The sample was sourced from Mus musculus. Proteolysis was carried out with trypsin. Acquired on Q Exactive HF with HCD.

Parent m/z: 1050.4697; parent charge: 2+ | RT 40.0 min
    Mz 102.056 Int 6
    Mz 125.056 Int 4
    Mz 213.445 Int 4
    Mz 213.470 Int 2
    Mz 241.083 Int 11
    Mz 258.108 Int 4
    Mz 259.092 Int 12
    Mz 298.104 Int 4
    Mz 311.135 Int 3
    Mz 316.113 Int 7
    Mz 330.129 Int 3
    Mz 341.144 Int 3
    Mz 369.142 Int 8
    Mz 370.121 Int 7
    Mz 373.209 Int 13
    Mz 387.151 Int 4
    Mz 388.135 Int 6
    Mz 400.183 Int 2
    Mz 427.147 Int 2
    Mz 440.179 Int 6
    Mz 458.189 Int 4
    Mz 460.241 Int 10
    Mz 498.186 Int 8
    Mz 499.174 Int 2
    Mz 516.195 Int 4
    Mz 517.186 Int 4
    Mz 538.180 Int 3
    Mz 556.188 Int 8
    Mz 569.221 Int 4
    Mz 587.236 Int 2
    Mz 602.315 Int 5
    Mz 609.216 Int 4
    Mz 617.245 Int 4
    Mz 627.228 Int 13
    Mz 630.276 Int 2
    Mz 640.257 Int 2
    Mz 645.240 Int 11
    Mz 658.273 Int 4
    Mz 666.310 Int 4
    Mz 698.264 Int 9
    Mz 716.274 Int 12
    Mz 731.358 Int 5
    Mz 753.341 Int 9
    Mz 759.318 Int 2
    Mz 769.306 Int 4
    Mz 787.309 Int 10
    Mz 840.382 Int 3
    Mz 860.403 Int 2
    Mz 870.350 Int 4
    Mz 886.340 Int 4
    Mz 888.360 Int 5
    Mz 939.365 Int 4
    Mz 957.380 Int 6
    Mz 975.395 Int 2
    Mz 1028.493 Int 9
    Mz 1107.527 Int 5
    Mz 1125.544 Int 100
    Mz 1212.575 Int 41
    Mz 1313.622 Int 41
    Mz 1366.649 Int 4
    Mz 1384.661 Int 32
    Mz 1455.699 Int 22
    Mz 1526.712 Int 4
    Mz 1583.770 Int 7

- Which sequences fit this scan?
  {"EEEEGAAATSPPAEEAASPEK": "99%"}

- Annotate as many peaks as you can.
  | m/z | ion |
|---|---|
| 102.056 | a1 |
| 241.083 | b2-H2O |
| 258.108 | int. EGA |
| 259.092 | b2 |
| 298.104 | int. EEG-H2O |
| 316.113 | int. EEG |
| 330.129 | int. AEE |
| 370.121 | b3-H2O |
| 373.209 | y3 |
| 387.151 | int. EEGA |
| 388.135 | b3 |
| 460.241 | y4 |
| 556.188 | b5-H2O |
| 602.315 | y6 |
| 617.245 | a6 |
| 627.228 | b6-H2O |
| 645.240 | b6 |
| 698.264 | b7-H2O |
| 716.274 | b7 |
| 731.358 | y7 |
| 759.318 | a8 |
| 769.306 | b8-H2O |
| 787.309 | b8 |
| 860.403 | y8 |
| 870.350 | b9-H2O |
| 888.360 | b9 |
| 957.380 | b10-H2O |
| 975.395 | b10 |
| 1028.493 | y10 |
| 1107.527 | y11-H2O |
| 1125.544 | y11 |
| 1212.575 | y12 |
| 1313.622 | y13 |
| 1366.649 | y14-H2O |
| 1384.661 | y14 |
| 1455.699 | y15 |
| 1583.770 | y17 |

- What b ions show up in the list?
  b2, b3, b6, b7, b8, b9 and b10.